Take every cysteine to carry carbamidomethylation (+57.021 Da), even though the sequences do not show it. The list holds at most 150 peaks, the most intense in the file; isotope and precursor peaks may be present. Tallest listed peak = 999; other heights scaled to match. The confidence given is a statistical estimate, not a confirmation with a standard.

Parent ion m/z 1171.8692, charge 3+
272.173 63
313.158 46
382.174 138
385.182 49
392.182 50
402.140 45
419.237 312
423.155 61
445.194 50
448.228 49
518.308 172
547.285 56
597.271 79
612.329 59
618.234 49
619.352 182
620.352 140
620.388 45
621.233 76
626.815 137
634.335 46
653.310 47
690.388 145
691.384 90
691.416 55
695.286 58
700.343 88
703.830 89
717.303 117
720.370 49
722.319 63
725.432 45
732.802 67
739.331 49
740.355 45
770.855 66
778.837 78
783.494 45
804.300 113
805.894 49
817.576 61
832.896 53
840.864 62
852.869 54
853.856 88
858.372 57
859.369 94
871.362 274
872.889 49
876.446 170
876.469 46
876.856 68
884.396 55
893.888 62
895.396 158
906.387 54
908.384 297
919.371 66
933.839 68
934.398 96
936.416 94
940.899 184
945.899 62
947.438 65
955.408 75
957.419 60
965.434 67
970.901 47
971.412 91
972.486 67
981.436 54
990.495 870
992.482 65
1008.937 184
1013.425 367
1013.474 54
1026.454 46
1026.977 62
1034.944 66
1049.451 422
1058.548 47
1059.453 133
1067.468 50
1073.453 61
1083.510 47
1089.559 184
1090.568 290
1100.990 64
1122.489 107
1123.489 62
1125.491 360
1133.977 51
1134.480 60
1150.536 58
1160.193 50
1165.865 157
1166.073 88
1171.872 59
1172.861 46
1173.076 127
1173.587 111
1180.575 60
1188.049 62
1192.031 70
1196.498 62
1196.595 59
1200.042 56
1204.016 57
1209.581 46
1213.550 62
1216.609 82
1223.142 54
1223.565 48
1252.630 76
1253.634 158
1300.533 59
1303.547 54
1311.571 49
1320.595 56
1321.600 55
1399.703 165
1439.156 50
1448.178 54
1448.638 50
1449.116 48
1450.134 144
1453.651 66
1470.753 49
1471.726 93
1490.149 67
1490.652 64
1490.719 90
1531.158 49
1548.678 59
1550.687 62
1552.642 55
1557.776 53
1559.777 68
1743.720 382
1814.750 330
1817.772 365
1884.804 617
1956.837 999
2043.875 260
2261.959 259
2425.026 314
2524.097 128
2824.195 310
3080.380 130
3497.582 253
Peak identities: 272.173 [y2] | 382.174 [b3] | 392.182 [YLD internal] | 419.237 [y3] | 518.308 [y4] | 619.352 [y5] | 620.352 [y5 M+1] | 626.815 [y11 2+] | 690.388 [y6] | 700.343 [y12 2+] | 805.894 [y15-H2O 2+] | 876.446 [y8] | 934.398 [b16-H2O 2+] | 972.486 [y9-H2O] | 990.495 [y9] | 1013.425 [b18-H2O 2+] | 1049.451 [b19-NH3 2+] | 1089.559 [y10] | 1122.489 [b20-H2O 2+] | 1125.491 [b9] | 1150.536 [parent-CH4SO 3+] | 1165.865 [parent-H2O 3+] | 1171.872 [parent 3+] | 1204.016 [b21-H2O 2+] | 1252.630 [y11] | 1320.595 [y24 2+] | 1399.703 [y12] | 1490.149 [b27-NH3 2+] | 1490.652 [b27-NH3 2+ M+1] | 1557.776 [y14] | 1743.720 [b14] | 1814.750 [b15] | 1956.837 [b17] | 2043.875 [b18] | 2261.959 [b20] | 2425.026 [b21] | 2524.097 [b22] | 2824.195 [b25]
Rank 1: AFYLDTYHNPWM[+15.9949]MGAAASAFYVNDAATVFPR
Estimated confidence: low
Lower-ranked matches: AFYLDTYHNPWMM[+15.9949]GAAASAFYVNDAATVFPR (low)
The doubt is over which residue is modified.

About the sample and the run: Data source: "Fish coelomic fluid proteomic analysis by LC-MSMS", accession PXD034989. Proteins were cut into peptides with trypsin. Mass spectrometer: timsTOF Pro.